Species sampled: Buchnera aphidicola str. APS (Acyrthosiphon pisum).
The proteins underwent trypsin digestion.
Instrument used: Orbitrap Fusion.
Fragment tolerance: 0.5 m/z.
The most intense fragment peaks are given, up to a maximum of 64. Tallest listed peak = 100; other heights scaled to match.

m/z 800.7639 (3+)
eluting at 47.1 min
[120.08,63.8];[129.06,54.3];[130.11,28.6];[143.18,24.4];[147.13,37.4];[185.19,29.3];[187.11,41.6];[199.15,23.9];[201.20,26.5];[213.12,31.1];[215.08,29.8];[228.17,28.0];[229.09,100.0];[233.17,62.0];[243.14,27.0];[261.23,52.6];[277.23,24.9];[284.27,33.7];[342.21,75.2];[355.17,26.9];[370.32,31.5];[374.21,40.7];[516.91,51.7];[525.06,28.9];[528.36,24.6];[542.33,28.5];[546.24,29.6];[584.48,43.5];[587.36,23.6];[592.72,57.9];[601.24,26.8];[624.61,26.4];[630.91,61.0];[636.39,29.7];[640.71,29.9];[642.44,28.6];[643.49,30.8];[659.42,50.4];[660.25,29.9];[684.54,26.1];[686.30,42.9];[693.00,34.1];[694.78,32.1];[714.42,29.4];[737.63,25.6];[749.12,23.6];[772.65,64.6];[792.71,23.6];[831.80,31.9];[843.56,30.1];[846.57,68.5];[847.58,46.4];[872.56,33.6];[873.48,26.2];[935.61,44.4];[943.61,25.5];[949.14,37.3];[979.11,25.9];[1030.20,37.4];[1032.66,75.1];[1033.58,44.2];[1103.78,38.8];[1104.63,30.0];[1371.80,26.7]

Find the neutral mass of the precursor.
A neutral mass of 2399.270 Da follows from (m/z − 1.00728) × 3.

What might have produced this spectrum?
NNILEKDNNEIAPYIITALGGK (confidence 99%)

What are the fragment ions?
129.06 y1-H2O, 147.13 y1, 201.20 a2, 228.17 b4 2+, 229.09 b2, 243.14 y3-H2O, 261.23 y3, 342.21 b3, 374.21 y4, 516.91 y10 2+, 528.36 y6-H2O or b9 2+, 546.24 y6, 584.48 b5, 642.44 y7-NH3, 659.42 y7, 684.54 a6 or b12 2+, 772.65 y8, 935.61 y9, 1030.20 y19 2+, 1032.66 y10, 1033.58 y10 isotope, 1103.78 y11, 1104.63 y11 isotope

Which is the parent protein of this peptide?
PTS system glucose-specific EIICB component (ptsG, P57437), residues 391 to 412.